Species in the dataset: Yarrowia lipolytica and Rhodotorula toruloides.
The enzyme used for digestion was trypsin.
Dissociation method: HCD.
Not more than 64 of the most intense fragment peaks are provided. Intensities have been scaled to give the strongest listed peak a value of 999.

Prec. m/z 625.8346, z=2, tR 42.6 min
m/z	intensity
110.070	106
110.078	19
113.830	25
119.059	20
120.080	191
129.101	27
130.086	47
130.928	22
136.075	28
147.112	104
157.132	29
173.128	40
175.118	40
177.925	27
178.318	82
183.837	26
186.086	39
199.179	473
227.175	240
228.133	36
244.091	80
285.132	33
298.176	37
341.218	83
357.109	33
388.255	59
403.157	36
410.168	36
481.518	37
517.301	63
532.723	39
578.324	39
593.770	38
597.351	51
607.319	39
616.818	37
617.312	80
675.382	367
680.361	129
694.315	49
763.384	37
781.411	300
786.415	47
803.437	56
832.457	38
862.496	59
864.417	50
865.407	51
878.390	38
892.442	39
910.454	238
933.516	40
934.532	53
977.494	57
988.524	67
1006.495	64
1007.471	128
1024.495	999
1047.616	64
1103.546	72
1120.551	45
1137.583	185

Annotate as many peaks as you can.
129.101 [y1-H2O]; 130.086 [y1-NH3]; 136.075 [Imm-Y]; 147.112 [y1]; 199.179 [a2]; 227.175 [b2]; 228.133 [internal LN]; 244.091 [internal NE]; 341.218 [b3]; 388.255 [y3]; 517.301 [y4]; 680.361 [y5]; 781.411 [y6]; 892.442 [y7-H2O]; 910.454 [y7]; 1006.495 [y8-H2O]; 1007.471 [y8-NH3]; 1024.495 [y8]; 1120.551 [y9-NH3]; 1137.583 [y9]

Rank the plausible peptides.
ILNETYEQIK
How sure: 0.99

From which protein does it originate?
RHTO0S03e12618g1_1 (RHTO0S_03e12618g, A0A061AM96, Rhodotorula toruloides), residues 408 to 417; number of other genes with the same peptide: 2.

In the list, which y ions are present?
y1, y3, y4, y5, y6, y7, y8 and y9.